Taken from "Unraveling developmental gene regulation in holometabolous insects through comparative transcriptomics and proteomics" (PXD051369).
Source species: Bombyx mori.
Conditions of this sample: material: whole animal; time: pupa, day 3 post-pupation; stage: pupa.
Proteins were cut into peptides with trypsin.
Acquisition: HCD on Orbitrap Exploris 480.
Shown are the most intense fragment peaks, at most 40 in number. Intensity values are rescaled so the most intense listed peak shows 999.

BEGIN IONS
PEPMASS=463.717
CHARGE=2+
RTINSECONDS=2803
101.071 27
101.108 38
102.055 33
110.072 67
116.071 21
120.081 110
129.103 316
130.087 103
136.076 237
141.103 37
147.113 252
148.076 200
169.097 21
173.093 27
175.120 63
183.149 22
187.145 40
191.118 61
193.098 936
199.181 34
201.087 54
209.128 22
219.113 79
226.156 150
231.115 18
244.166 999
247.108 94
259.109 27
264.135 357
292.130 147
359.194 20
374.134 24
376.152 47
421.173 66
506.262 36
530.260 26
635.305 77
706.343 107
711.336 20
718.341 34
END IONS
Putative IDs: {"[Carbamidomethyl]-YAEFDPK": "90%"}
Modifications: carbamidomethylation on the N-terminus | Formula: C43H59N9O14 | Intensity explained: 81% | Cleavages seen: 6 of 6 | Observed mass: 925.419 Da | Stretches of unproven order: none
Ion assignments: 147.113 -> y1; 244.166 -> y2; 359.194 -> y3; 506.262 -> y4; 635.305 -> y5; 706.343 -> y6; 292.130 -> b2; 421.173 -> b3; 129.103 -> y1-H2O; 130.087 -> y1-NH3; 226.156 -> y2-H2O; 193.098 -> a1; 264.135 -> a2; 173.093 -> AE-CO internal; 201.087 -> AE internal; 101.108 -> imm. K; 102.055 -> imm. E; 120.081 -> imm. F; 136.076 -> imm. Y